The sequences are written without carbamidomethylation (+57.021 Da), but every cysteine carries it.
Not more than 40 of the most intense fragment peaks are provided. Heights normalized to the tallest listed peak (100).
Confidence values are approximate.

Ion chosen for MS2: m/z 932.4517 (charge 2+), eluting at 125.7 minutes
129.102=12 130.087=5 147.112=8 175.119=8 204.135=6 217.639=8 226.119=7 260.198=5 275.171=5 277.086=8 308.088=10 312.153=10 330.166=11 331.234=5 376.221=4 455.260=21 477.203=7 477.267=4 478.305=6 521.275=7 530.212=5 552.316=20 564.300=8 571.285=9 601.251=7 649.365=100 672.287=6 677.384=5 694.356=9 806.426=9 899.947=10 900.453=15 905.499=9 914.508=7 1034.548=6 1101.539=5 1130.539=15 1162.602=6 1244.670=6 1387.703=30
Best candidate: ISEM[Oxidation]PQQEVEISTTAGK (0.99)
Mass error: -2.3 ppm; Cleavages seen: 13 of 16; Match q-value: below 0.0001; Species: Danio rerio; Measured neutral mass: 1862.889 Da
Peaks accounted for:
- 1387.703: y13
- 900.453: p-CH4SO²⁺
- 129.102: y1-H2O
- 330.166: b3
- 312.153: b3-H2O
- 694.356: y13²⁺
- 905.499: y9
- 806.426: y8
- 564.300: y6
- 147.112: y1
- 477.203: b4
- 1034.548: y10
- 1162.602: y11
- 204.135: y2
- 130.087: y1-NH3
- 677.384: y7
- 275.171: y3
- 376.221: y4
- 477.267: y5

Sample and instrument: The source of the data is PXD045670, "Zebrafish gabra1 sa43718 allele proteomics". The sample was prepared from Danio rerio. Recorded for this sample: material: whole brain homogenate. Digest: trypsin. Acquisition was done on Q Exactive.